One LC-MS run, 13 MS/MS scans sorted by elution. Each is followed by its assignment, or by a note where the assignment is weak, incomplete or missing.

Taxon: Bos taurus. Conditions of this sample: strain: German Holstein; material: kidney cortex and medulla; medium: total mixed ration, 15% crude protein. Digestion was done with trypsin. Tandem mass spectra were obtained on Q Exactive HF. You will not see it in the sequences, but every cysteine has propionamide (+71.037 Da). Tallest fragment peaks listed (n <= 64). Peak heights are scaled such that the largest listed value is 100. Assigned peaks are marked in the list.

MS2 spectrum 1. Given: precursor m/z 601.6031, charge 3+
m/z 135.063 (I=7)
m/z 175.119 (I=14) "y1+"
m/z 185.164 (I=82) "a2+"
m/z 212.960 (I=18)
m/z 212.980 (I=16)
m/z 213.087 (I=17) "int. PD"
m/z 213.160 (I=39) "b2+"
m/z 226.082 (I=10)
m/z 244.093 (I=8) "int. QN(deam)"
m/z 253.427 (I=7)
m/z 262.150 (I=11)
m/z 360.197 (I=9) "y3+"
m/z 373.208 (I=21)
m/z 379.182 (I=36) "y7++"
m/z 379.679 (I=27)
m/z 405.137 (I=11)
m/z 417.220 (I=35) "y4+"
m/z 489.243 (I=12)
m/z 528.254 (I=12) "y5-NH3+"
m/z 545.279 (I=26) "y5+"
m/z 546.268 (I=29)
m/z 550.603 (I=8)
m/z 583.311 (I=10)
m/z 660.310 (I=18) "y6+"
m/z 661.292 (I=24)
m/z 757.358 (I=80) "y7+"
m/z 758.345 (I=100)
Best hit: LVAGEM(ox)GQN(deam)EPDQGGQR 45%; alternatively LVAGEM(ox)GQ(deam)NEPDQGGQR 30%; alternatively LVAGEM(ox)GQNEPDQ(deam)GGQR 5%
These differ only in where the modification sits.

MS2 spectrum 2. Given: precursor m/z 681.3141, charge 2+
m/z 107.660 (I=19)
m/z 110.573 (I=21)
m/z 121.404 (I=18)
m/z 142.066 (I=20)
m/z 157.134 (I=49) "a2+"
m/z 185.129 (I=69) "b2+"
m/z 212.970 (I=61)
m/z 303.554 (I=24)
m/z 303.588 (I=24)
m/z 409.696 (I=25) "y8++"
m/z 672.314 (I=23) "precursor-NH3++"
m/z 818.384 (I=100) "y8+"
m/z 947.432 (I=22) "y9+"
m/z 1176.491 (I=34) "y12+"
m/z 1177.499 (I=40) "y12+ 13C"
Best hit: IAGGDEPVDASSDK at M+1 60%

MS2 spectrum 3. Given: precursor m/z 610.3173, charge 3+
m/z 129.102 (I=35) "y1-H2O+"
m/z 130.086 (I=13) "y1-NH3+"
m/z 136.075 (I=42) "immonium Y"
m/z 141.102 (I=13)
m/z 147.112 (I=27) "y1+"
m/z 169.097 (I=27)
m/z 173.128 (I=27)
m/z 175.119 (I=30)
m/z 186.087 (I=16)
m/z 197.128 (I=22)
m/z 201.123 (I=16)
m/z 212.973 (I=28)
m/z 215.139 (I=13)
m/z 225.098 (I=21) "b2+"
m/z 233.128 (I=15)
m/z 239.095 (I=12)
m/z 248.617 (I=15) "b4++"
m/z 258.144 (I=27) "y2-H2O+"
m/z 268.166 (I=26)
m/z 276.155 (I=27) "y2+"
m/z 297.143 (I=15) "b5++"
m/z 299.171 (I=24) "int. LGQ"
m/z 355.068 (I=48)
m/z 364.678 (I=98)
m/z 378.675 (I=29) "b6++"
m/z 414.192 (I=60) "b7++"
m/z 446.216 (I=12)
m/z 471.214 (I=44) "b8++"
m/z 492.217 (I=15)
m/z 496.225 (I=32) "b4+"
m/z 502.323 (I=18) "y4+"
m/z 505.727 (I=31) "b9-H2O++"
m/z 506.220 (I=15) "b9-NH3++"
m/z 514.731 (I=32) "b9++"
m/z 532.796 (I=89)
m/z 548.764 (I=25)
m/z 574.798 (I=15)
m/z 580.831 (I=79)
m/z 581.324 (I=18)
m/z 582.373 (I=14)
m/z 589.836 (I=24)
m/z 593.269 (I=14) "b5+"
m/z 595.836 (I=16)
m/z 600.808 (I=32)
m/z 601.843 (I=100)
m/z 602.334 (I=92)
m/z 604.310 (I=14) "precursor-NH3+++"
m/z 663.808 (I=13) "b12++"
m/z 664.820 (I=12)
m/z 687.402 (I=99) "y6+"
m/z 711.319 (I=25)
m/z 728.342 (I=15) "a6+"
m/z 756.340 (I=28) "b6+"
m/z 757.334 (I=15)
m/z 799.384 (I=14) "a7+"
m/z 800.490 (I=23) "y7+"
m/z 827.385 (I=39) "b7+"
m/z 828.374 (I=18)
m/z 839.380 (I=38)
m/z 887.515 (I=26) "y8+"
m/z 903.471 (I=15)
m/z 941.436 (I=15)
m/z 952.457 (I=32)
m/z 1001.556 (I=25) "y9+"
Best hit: SHRDPYANSLGQLIEK at M+1 99%
Elemental formula: C79H126N24O26
Monoisotopic mass: 1826.9275 Da
Cleavages seen: 11 of 15

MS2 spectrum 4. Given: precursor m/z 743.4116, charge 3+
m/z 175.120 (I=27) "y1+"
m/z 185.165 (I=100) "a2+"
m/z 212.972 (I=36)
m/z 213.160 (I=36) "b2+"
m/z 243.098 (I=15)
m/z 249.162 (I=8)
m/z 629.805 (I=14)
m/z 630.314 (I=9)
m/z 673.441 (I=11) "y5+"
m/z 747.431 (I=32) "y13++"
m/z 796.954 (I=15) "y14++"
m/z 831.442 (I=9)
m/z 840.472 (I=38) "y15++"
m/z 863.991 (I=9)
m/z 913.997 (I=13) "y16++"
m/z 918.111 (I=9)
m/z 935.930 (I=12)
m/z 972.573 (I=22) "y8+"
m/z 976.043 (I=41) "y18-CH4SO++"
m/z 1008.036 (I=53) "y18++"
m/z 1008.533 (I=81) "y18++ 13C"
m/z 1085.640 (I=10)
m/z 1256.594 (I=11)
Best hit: VISTM(ox)SVGVDHLALDEIKKR at M+1 90%
Elemental formula: C96H167N27O31S
Monoisotopic mass: 2226.2042 Da
Cleavages seen: 8 of 19

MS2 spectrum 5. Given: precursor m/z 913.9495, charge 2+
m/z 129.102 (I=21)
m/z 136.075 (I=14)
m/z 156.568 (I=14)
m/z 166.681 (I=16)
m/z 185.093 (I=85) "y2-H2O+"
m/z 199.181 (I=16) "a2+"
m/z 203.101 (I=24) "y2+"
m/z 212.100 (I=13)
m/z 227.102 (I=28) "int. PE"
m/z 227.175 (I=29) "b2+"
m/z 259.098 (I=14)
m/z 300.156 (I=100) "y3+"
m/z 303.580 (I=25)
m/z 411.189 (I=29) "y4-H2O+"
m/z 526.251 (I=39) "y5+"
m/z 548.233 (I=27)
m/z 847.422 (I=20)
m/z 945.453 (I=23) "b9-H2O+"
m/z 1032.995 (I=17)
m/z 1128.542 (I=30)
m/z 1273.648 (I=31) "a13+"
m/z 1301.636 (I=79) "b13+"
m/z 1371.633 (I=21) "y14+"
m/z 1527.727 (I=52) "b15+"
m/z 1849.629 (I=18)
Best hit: LLTQDQGQGGAPLPEPSP plus a sodium ion in place of a proton (+21.982 Da), site not determined 40%

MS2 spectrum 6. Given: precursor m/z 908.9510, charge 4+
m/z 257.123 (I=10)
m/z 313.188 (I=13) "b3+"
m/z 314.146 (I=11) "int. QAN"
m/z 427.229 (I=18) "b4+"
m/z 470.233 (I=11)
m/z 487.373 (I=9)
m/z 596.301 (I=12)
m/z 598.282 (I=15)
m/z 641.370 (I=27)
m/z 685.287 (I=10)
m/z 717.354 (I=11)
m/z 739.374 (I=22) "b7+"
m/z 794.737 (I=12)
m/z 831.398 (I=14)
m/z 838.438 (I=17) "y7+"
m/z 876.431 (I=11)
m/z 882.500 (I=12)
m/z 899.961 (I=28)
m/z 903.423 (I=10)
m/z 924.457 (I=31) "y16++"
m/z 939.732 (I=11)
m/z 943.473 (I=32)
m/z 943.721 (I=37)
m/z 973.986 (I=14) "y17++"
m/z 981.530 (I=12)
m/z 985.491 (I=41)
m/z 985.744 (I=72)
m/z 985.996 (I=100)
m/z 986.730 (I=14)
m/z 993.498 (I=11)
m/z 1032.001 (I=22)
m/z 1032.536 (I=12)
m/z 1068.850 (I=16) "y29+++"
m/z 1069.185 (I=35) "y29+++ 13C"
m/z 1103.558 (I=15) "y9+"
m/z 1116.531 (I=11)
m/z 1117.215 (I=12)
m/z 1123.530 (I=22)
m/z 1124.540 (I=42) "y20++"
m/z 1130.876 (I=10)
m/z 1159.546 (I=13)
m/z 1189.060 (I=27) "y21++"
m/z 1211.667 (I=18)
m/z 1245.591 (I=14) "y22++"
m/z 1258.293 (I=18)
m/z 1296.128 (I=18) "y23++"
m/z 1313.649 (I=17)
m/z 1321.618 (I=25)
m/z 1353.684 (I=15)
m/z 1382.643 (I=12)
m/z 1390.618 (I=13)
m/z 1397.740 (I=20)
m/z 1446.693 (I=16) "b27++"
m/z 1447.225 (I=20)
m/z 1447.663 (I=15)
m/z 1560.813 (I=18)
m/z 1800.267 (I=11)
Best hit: IQANPSQSTLTLEGEDVGELDKAMQHVSYLNSR at M+2 90%
Elemental formula: C153H248N44O56S
Monoisotopic mass: 3629.7632 Da
Cleavages seen: 12 of 32

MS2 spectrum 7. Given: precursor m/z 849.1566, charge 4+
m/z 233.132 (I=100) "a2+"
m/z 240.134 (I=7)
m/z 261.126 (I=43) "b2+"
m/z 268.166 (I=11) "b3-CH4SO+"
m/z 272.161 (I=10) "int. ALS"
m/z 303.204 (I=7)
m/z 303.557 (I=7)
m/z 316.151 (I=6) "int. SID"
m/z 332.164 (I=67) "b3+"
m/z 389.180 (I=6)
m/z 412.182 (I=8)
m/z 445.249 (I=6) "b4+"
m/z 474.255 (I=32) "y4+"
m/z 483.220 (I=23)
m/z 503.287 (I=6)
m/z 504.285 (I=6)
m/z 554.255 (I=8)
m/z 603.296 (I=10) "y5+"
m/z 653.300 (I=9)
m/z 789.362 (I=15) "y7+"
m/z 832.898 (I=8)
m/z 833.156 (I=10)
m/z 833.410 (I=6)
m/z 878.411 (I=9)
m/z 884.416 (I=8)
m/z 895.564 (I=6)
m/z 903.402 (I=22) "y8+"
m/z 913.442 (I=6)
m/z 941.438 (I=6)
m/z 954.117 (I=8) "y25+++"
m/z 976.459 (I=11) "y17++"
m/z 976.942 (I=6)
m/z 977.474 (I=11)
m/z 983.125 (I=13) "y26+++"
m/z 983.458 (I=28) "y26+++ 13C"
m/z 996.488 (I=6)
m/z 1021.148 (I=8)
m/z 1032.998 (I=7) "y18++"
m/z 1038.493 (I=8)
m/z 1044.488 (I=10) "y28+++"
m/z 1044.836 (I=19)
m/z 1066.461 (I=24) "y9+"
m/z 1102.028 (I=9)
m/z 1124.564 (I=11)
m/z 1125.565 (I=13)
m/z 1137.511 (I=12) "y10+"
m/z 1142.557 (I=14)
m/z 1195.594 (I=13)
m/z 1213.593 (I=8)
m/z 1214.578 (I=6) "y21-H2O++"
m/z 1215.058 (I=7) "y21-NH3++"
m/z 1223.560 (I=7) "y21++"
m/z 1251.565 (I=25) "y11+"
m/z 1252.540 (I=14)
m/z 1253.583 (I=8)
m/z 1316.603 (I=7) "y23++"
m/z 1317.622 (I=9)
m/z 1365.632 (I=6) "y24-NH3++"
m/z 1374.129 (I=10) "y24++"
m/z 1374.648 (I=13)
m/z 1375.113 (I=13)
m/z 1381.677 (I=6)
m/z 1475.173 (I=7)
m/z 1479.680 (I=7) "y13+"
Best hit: M(ox)IALSIDSVEDHLAWSKDINAYNGEEPTEK at M+2 99%
Elemental formula: C147H227N37O53S
Monoisotopic mass: 3390.5926 Da
Cleavages seen: 17 of 29

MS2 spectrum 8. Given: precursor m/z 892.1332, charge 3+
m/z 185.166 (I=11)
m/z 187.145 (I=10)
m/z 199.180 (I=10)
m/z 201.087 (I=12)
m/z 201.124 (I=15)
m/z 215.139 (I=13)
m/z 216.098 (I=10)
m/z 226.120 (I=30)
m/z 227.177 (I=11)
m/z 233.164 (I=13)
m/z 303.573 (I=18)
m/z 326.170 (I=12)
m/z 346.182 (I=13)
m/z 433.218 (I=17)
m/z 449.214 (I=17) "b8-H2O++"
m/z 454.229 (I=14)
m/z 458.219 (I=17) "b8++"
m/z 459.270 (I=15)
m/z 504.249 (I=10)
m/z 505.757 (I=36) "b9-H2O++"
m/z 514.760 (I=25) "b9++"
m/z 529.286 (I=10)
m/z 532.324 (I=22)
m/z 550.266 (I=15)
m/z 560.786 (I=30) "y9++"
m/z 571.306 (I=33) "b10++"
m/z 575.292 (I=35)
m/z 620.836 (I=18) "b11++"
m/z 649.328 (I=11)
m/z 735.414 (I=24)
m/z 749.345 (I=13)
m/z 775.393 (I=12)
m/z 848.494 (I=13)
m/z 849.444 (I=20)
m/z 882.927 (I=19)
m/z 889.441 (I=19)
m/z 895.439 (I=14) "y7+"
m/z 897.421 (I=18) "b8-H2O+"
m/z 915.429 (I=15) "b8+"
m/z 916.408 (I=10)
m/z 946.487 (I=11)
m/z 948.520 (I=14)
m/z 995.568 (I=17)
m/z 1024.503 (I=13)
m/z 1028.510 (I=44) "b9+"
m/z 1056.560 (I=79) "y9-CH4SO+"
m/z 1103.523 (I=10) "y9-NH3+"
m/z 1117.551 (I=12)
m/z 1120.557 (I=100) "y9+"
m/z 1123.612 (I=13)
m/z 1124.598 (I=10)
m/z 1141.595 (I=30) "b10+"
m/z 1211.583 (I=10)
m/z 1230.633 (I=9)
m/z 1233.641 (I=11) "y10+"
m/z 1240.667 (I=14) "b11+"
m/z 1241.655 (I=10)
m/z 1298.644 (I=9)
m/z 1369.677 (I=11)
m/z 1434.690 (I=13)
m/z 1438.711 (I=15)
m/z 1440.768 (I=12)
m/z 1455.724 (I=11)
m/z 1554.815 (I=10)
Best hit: HTYQALNSLLVAELPQFNQLAM(ox)R at M+1 90%
Elemental formula: C119H189N33O35S
Monoisotopic mass: 2672.3745 Da
Cleavages seen: 7 of 22

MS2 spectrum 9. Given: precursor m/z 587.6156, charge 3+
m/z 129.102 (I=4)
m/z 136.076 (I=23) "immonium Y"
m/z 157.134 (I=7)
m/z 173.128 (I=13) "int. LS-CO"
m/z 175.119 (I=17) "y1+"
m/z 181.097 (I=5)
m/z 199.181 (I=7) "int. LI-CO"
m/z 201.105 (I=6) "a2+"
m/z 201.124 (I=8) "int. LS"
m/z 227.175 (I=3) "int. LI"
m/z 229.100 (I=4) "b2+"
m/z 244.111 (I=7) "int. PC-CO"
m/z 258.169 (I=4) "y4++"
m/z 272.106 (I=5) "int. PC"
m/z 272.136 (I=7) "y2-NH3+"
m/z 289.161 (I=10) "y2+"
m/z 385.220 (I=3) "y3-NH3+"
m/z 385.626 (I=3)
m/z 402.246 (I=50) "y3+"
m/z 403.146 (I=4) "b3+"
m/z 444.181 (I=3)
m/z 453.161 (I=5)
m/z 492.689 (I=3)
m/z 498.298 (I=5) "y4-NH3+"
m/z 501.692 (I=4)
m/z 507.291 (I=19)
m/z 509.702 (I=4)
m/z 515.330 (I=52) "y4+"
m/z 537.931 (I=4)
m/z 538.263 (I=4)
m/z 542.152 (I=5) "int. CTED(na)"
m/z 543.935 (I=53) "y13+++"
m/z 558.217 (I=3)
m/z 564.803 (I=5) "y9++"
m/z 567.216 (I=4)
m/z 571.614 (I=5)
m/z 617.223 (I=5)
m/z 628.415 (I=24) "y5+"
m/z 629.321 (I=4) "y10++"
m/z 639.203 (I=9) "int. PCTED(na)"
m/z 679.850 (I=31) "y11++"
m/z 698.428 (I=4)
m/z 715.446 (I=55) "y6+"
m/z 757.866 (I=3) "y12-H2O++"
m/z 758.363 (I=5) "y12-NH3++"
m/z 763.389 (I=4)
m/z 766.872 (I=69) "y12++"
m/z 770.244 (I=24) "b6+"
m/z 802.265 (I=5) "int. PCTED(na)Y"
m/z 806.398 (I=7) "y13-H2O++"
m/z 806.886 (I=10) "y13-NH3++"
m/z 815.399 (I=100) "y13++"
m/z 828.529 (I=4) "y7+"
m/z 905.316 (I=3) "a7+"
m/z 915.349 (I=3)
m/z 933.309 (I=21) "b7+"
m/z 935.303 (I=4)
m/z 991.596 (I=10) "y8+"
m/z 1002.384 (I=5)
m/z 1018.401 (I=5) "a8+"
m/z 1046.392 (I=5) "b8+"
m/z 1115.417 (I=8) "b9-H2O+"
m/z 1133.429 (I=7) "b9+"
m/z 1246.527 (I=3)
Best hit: MPCTEDYLSLILNR, carrying a sodium ion in place of a proton (+21.982 Da) at an undetermined site 90%

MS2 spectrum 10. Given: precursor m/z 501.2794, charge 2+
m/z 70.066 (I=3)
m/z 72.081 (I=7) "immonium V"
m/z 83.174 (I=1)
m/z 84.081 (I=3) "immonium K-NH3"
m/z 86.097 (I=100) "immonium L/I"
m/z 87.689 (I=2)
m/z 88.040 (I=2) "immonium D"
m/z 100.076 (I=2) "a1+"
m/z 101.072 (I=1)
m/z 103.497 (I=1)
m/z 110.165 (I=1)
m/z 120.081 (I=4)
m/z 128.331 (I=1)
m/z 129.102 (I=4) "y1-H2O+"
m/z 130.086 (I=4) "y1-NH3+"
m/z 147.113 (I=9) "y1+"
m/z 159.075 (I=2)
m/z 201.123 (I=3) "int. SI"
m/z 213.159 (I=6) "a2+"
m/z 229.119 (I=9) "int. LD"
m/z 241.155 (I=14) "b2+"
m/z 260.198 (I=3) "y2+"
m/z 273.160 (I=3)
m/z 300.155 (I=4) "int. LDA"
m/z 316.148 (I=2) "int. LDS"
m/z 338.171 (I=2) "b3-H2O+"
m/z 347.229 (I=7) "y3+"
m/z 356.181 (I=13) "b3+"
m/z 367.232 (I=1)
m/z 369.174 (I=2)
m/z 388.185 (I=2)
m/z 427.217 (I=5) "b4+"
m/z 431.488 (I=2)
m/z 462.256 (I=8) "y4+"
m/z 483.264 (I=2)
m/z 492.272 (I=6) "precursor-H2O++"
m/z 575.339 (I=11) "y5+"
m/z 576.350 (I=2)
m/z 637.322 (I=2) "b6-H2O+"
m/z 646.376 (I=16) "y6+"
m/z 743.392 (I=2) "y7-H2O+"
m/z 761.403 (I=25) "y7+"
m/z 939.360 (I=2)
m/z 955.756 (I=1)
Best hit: (fo)-VLDALDSIK 75%

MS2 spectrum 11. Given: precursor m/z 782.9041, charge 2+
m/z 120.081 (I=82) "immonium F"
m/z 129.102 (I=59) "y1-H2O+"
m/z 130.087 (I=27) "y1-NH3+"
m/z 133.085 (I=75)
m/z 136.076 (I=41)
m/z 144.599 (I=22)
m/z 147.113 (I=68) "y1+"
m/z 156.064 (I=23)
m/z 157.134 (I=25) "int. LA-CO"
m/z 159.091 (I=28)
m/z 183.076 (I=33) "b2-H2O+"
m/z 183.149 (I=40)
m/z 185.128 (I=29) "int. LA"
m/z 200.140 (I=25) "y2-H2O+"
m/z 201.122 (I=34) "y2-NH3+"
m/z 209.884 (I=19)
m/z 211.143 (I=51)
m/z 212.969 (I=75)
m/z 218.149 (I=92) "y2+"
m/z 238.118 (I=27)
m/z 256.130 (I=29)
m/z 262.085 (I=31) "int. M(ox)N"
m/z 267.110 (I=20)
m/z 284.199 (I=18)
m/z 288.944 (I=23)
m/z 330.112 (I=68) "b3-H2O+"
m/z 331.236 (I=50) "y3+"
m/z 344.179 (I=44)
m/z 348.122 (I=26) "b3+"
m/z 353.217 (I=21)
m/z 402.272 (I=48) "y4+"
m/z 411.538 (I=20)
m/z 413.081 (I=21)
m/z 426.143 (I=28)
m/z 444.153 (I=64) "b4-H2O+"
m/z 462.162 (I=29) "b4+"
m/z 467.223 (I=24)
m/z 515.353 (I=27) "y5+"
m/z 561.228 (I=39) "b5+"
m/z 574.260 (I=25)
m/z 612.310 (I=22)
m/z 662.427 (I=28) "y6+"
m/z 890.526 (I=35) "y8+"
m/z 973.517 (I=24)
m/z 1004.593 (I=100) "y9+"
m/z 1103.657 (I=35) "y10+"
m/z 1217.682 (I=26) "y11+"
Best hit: (fo)-TAM(ox)NVNDLFLAIAK 85%
Elemental formula: C69H113N17O22S
Monoisotopic mass: 1563.7967 Da
Mass error: -1.9 ppm
Cleavages seen: 10 of 13

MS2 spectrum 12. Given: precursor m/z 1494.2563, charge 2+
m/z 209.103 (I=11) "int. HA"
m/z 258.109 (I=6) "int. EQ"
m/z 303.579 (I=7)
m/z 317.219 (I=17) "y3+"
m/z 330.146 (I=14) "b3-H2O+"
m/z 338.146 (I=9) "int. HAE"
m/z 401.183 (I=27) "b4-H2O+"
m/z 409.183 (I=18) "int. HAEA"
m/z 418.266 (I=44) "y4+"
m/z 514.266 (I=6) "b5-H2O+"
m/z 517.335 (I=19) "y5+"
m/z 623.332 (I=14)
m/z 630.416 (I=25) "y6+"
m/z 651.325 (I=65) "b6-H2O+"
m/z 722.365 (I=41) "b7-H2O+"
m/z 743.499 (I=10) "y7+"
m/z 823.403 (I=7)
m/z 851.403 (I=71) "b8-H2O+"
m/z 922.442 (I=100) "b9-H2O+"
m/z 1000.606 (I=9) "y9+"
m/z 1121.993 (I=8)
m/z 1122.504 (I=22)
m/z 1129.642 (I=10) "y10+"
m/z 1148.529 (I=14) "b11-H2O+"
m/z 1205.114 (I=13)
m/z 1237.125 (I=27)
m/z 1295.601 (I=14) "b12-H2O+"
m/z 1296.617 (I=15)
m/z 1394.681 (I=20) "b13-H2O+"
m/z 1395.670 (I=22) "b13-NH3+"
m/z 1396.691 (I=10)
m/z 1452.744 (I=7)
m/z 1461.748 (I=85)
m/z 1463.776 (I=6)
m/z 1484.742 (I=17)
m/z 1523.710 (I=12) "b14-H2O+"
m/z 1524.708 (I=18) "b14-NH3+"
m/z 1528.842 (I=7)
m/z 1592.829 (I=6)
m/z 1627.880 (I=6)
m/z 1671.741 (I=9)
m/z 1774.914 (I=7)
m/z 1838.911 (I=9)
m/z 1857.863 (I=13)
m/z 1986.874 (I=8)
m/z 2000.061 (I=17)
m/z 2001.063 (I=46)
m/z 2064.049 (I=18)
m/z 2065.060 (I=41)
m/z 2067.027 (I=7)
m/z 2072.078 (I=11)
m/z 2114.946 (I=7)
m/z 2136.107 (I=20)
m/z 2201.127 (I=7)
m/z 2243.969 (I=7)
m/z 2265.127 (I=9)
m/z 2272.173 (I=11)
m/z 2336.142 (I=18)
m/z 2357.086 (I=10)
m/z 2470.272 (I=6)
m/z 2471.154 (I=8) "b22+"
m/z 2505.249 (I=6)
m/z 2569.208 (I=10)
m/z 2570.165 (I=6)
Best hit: Q(deam)FAAIHAEAPEFVEMSVEQEILVTGIK 85%
Elemental formula: C135H211N31O43S
Monoisotopic mass: 2986.4998 Da
Mass error: -0.6 ppm
Cleavages seen: 7 of 26

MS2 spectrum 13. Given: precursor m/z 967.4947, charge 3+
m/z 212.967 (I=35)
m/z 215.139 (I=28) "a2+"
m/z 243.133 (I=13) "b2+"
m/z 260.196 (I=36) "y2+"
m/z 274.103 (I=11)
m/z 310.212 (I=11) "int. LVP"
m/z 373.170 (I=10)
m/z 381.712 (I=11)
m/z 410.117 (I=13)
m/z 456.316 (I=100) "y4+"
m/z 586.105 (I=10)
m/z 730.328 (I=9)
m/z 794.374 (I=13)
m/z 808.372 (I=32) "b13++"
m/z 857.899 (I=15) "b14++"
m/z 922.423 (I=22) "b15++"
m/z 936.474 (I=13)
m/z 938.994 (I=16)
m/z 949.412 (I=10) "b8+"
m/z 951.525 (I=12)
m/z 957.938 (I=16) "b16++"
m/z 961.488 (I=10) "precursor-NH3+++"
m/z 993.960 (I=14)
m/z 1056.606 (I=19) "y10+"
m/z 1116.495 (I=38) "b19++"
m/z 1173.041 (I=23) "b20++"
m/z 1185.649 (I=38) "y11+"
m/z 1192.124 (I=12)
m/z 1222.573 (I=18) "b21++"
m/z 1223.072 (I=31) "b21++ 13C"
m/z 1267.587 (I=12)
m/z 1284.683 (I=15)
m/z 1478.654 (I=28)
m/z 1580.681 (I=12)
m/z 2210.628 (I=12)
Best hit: ELFESDLDRIMEHVEAAMDLVPVLK at M+1 90%
Elemental formula: C128H207N31O41S2
Monoisotopic mass: 2898.4507 Da
Cleavages seen: 10 of 24